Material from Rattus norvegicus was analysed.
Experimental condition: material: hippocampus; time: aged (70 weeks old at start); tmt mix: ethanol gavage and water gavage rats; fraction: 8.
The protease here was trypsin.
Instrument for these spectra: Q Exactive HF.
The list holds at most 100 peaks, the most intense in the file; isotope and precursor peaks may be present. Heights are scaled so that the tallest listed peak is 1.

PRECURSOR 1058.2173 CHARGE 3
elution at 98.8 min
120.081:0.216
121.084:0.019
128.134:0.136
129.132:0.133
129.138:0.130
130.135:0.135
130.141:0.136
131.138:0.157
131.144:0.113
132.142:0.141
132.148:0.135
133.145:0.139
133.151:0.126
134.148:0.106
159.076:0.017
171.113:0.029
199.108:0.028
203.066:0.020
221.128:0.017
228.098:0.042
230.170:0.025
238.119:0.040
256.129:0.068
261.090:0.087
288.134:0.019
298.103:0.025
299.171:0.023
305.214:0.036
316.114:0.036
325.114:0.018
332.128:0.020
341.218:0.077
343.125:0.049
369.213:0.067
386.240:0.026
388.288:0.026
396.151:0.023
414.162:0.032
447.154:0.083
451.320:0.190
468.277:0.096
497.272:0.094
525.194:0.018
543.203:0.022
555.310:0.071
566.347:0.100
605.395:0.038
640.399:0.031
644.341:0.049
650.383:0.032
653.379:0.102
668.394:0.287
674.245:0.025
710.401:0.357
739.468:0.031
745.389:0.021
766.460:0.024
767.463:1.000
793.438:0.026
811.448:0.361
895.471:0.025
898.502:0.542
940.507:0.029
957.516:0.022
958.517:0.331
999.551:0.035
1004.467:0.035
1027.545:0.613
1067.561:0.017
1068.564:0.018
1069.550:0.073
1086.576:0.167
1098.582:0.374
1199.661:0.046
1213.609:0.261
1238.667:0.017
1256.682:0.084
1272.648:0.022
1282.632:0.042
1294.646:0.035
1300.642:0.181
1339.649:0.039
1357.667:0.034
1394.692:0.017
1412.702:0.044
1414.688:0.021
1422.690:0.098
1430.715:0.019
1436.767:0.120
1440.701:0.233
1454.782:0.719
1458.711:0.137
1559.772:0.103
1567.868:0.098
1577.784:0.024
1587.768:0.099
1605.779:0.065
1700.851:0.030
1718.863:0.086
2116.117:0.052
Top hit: [TMTpro]-YSLVMEADSGTFLPTGLQFTGSDK[TMTpro]
Probability: 99%
PTMs: a TMTpro tag on the N-terminus and a TMTpro tag on K24; Formula: C130[13C]14H224N28[15N]4O45S; Calculated mass: 3171.6295 Da; Mass error: +0.2 ppm; Explained intensity: 91%; Bonds covered: 22 of 23; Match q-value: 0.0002
Annotated peaks:
120.08	imm. F
121.08	imm. F 13C
128.13	reporter
129.13	reporter
129.14	reporter
130.14	reporter
130.14	reporter
131.14	reporter
131.14	reporter
132.14	reporter
132.15	reporter
133.15	reporter
133.15	reporter
134.15	reporter
159.08	int GT
171.11	int GL
199.11	int PT
203.07	int DS
238.12	int PTG-H2O
256.13	int PTG
261.09	int ME
298.10	int EAD-H2O
299.17	int GLQ
305.21	intact tag
316.11	int EAD
332.13	int MEA
369.21	int LPTG
447.15	int MEAD
451.32	y(1)
468.28	b(1)
497.27	int PTGLQ
555.31	b(2)
566.35	y(2)
640.40	a(3)
644.34	int PTGLQF
650.38	b(3)-H2O
653.38	y(3)
668.39	b(3)
710.40	y(4)
739.47	a(4)
767.46	b(4)
793.44	y(5)-H2O
811.45	y(5)
898.50	b(5)
940.51	y(6)-H2O
958.52	y(6)
999.55	a(6)
1027.55	b(6)
1068.56	y(7)-H2O
1069.55	y(7)-NH3
1086.58	y(7)
1098.58	b(7)
1199.66	y(8)
1213.61	b(8)
1238.67	y(9)-H2O
1256.68	y(9)
1272.65	a(9)
1282.63	b(9)-H2O
1300.64	b(9)
1339.65	b(10)-H2O
1357.67	b(10)
1430.72	a(11)
1436.77	y(11)-H2O
1440.70	b(11)-H2O
1454.78	y(11)
1458.71	b(11)
1567.87	y(12)
1577.78	a(12)
1587.77	b(12)-H2O
1605.78	b(12)
1700.85	b(13)-H2O
1718.86	b(13)